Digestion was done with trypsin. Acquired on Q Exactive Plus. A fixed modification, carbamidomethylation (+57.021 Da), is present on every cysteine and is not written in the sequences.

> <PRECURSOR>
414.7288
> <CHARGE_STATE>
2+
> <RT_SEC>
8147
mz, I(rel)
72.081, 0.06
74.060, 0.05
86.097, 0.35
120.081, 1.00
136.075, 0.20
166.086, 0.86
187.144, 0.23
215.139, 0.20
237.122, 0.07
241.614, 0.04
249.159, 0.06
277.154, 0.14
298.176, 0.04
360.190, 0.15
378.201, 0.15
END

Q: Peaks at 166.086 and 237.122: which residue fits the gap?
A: The residue mass of alanine (A) is 71.037, which matches the gap of 71.036.

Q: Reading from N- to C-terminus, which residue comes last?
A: F = phenylalanine.

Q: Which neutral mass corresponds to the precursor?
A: 827.443 Da, obtained as 2 × (m/z − 1.00728).

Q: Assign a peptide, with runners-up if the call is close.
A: TLYLTAF
Certainty: 90%

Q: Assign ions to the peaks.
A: a_1 (74.06), Imm-L/I (86.10), Imm-F (120.08), Imm-Y (136.08), y_1 (166.09), a_2 (187.14), b_2 (215.14), y_2 (237.12), int LY-CO (249.16), int LY (277.15), b_3-H2O (360.19), b_3 (378.20)

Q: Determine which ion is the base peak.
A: What appears at m/z 120.081 is Imm-F, namely the immonium ion of phenylalanine.